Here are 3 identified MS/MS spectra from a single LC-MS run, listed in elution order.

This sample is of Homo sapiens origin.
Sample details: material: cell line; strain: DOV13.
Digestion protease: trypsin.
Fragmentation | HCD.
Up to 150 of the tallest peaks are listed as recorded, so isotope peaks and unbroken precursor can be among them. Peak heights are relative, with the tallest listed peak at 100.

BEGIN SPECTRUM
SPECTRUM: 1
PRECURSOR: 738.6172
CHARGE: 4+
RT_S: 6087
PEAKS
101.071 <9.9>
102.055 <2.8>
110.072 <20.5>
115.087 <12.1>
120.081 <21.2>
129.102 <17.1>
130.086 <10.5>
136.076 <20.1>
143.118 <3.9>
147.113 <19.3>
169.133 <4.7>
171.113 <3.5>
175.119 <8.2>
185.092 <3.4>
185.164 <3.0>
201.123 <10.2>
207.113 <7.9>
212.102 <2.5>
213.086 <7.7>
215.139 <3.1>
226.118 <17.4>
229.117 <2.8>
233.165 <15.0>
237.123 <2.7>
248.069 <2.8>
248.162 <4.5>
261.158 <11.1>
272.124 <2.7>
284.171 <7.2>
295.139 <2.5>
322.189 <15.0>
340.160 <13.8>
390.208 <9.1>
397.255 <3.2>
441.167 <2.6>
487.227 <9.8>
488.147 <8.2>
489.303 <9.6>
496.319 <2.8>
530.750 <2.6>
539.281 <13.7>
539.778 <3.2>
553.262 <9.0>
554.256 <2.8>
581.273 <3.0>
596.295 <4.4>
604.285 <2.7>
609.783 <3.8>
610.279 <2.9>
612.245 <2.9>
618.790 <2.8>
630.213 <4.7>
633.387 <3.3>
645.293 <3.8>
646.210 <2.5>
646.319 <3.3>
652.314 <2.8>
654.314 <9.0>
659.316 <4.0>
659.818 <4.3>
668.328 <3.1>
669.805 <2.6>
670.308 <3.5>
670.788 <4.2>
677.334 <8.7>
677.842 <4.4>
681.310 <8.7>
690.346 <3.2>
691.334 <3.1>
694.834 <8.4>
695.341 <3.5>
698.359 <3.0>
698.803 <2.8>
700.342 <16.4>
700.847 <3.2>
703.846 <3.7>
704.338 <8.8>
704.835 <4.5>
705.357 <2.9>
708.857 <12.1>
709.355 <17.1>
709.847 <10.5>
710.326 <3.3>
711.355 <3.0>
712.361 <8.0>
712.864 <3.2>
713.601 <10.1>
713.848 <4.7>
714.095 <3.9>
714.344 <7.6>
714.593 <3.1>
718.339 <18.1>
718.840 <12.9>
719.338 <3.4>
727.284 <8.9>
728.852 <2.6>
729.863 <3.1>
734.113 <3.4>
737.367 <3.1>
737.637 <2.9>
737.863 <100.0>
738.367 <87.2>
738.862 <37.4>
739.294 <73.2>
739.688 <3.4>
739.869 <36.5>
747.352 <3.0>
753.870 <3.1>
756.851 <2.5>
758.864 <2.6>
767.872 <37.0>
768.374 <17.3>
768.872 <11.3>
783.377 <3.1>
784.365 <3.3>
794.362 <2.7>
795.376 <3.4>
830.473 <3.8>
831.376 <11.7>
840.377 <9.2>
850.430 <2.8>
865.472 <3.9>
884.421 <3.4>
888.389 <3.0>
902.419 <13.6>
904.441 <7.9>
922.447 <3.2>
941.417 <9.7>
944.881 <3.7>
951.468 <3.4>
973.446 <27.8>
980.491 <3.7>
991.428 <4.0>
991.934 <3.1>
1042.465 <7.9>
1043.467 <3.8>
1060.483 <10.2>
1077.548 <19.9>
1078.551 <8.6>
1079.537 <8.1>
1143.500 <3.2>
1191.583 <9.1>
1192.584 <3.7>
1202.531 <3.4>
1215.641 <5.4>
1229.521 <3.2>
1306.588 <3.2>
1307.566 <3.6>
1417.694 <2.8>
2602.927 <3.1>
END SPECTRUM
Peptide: VPGNFHVSTHSATAQPQNPDMTHVIHK isolated at M+1
Estimated confidence: 90%
Not ruled out: none
Chemical formula: C128H196N40O39S; Protein match: Endoplasmic reticulum-Golgi intermediate compartment protein 1 (ERGIC1, Q969X5); Taxon: Homo sapiens; Neutral mass: 2950.440 Da (M+1 peak); Residues whose order the peaks leave open: P2-H6, V7-T13, P16-Q17, M21-T22
Fragment matches: 147.113 y1 | 284.171 y2 | 397.255 y3 | 496.319 y4 | 633.387 y5 | 865.472 y7 | 980.491 y8 | 1077.548 y9 | 539.281 y9²⁺ | 1191.583 y10 | 596.295 y10²⁺ | 708.857 y12²⁺ | 713.601 y26⁴⁺ | 652.314 b6 | 668.328 b13²⁺ | 703.846 b14²⁺ | 767.872 b15²⁺ | 129.102 y1-H2O | 130.086 y1-NH3 | 700.342 y12-NH3²⁺ | 1417.694 y26-NH3²⁺ | 922.447 b9-NH3 | 659.316 b13-H2O²⁺ | 659.818 b13-NH3²⁺ | 694.834 b14-H2O²⁺ | 758.864 b15-H2O²⁺ | 169.133 a2 | 734.113 parent-NH3⁴⁺ | 738.367 parent⁴⁺ | 340.160 internal PQN | 101.071 immonium Q | 110.072 immonium H | 120.081 immonium F | 539.778 y9²⁺ 13C | 695.341 b14-H2O²⁺ 13C | 700.847 y12-NH3²⁺ 13C | 709.355 y12²⁺ 13C | 713.848 y26⁴⁺ 13C | 714.095 y26⁴⁺ 13C2 | 714.344 y26⁴⁺ 13C3 | 768.374 b15²⁺ 13C | 768.872 b15²⁺ 13C2 | 1078.551 y9 13C | 1192.584 y10 13C

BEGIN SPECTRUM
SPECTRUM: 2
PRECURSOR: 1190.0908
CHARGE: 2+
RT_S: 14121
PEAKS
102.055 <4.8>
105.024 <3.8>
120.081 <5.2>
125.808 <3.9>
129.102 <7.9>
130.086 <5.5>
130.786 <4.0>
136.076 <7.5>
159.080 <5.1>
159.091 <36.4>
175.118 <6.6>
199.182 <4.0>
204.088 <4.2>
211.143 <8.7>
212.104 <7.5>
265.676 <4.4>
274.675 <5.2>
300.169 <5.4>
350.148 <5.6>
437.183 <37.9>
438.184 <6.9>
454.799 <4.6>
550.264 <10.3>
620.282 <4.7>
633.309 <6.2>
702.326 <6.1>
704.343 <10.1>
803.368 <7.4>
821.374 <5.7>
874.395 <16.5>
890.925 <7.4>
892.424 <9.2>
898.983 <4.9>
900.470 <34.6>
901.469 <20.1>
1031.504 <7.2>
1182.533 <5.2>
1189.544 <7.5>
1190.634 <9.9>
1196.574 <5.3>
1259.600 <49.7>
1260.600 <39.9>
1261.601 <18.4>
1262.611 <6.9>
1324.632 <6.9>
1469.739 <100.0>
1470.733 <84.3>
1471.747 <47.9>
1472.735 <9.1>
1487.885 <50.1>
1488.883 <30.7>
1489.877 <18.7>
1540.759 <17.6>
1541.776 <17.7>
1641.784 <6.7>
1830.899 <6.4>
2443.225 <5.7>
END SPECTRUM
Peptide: SYWLSTTAPLPMMPVAEDEIK
Estimated confidence: 90%
Not ruled out: none
Chemical formula: C108H167N23O33S2; Precursor mass error: +5.6 ppm; Protein match: Collagen alpha-2(IV) chain (COL4A2, P08572); Taxon: Homo sapiens; Neutral mass: 2378.167 Da; Residues whose order the peaks leave open: S1-W3, S5-T7, P9-L10, P11-M12, P14-V15, E17-K21
Fragment matches: 633.309 y5 | 704.343 y6 | 900.470 y8 | 1031.504 y9 | 1259.600 y11 | 1469.739 y13 | 1540.759 y14 | 437.183 b3 | 550.264 b4 | 129.102 y1-H2O | 130.086 y1-NH3 | 821.374 b7-H2O | 892.424 b8-H2O | 211.143 internal PL | 300.169 internal WL | 350.148 internal YW | 102.055 immonium E | 136.076 immonium Y | 159.091 immonium W | 438.184 b3 13C | 901.469 y8 13C | 1260.600 y11 13C | 1261.601 y11 13C2 | 1262.611 y11 13C3 | 1470.733 y13 13C | 1471.747 y13 13C2 | 1541.776 y14 13C

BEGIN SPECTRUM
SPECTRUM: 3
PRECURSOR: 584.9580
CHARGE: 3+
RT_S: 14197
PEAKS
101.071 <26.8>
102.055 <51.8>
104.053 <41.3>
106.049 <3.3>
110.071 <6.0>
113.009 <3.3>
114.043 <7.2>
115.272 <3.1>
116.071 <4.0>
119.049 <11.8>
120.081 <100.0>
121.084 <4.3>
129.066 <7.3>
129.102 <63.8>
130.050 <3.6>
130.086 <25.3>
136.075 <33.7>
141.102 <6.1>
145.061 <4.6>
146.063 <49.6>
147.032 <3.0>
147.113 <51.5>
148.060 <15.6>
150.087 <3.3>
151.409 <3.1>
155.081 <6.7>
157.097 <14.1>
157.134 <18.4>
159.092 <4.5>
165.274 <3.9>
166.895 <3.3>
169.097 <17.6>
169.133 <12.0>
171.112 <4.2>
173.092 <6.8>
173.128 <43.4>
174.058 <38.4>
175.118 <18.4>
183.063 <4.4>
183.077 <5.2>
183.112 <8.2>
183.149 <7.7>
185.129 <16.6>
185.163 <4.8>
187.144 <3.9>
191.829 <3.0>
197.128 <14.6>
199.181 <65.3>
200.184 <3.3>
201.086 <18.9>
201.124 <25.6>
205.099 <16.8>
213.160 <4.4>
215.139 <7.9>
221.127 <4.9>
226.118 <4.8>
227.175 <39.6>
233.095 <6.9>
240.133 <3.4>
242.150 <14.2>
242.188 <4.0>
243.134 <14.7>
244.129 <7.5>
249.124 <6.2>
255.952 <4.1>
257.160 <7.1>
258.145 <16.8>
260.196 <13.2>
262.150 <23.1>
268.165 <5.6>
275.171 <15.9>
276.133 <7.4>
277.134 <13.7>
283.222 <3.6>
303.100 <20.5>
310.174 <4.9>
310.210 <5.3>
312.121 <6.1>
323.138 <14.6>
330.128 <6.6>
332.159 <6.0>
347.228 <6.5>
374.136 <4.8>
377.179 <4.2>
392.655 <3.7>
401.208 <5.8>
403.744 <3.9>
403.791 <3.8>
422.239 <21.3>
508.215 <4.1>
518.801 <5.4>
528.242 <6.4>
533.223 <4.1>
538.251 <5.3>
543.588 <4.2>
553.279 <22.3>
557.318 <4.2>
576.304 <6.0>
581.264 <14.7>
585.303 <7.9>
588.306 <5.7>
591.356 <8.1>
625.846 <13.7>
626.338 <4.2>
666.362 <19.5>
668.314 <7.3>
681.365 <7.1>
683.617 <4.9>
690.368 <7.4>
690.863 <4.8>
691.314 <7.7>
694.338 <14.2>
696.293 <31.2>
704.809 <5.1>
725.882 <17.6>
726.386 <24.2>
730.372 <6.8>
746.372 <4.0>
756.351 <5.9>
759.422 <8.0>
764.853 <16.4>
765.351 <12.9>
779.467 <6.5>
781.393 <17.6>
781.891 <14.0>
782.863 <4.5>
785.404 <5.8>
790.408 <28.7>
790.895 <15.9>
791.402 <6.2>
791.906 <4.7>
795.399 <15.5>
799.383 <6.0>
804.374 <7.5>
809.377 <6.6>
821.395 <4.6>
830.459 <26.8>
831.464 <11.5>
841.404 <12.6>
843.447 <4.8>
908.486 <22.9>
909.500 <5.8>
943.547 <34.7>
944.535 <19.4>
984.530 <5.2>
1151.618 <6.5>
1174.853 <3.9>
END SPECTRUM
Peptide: [Acetyl]-MEAEVDKLELMFQK
Estimated confidence: 99%
Not ruled out: none
Chemical formula: C77H125N17O25S2; Precursor mass error: +2.7 ppm; Protein match: Spindle and kinetochore-associated protein 2 (SKA2, Q8WVK7); Taxon: Homo sapiens; Neutral mass: 1751.852 Da; Residues whose order the peaks leave open: none
Fragment matches: 147.113 y1 | 275.171 y2 | 422.239 y3 | 553.279 y4 | 666.362 y5 | 795.399 y6 | 908.486 y7 | 518.801 y8²⁺ | 1151.618 y9 | 576.304 y9²⁺ | 625.846 y10²⁺ | 690.368 y11²⁺ | 725.882 y12²⁺ | 790.408 y13²⁺ | 174.058 b1 | 303.100 b2 | 374.136 b3 | 129.102 y1-H2O | 130.086 y1-NH3 | 257.160 y2-H2O | 258.145 y2-NH3 | 681.365 y11-H2O²⁺ | 781.393 y13-H2O²⁺ | 146.063 a1 | 330.128 internal EAE | 101.071 immonium Q | 102.055 immonium E | 104.053 immonium M | 120.081 immonium F | 121.084 immonium F 13C | 726.386 y12²⁺ 13C | 781.891 y13-H2O²⁺ 13C